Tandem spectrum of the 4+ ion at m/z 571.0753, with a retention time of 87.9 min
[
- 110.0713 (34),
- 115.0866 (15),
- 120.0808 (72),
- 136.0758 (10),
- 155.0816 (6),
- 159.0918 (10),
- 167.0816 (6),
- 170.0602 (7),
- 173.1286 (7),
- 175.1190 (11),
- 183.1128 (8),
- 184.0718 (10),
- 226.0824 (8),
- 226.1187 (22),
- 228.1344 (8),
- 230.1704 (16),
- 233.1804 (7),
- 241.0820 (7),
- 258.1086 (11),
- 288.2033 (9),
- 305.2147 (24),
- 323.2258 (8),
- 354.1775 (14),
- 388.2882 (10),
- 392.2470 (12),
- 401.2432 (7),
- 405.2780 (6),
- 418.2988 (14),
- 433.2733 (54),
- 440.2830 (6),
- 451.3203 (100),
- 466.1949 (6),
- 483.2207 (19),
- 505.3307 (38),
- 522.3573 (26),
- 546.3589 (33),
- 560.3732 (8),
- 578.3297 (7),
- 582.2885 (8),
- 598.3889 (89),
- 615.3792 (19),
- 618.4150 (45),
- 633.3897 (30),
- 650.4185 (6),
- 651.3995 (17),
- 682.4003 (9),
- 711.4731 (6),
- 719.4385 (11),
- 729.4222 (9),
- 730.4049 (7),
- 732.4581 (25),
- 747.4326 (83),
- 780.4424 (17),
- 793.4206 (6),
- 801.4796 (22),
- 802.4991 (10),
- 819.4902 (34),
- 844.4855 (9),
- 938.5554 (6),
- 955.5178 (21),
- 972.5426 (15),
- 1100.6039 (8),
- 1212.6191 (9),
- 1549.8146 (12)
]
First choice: (+304.21)-QLSNPQQEVQNIFK(+304.21) [0.99]
Elemental formula: C89[13C]14H167N23[15N]4O30
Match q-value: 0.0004
Protein: AP-2 complex subunit alpha-2 (Ap2a2, P18484)
Protein positions: 842-855
Organism: Rattus norvegicus
Observed mass: 2280.272 Da
Order not shown by the fragments: E8-N11
What each peak is:
ion	m/z
y1	451.3203
y2	598.3889
b4	747.4326
imm F	120.0808
b1	433.2733
b2	546.3589
b3	633.3897
cleaved tag	305.2147
internal PQ	226.1187
b6-NH3	955.5178
b3-H2O	615.3792
internal PQQE	483.2207
b6	972.5426
internal PQQ	354.1775
a4	719.4385
internal QE	258.1086
b5	844.4855
b8-NH3	1212.6191
b4-H2O	729.4222
internal VQ	228.1344
internal PQQEV	582.2885
b7	1100.6039
b4-NH3	730.4049
y3	711.4731
a1	405.2780

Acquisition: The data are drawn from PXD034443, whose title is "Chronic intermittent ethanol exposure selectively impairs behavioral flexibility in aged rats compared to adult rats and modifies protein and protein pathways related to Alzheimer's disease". Organism: Rattus norvegicus. Conditions of this sample: material: hippocampus; time: young adult (8 weeks old at start); tmt mix: ethanol gavage and water gavage rats; fraction: 7. The digestion used trypsin. Note that the instrument was Q Exactive HF.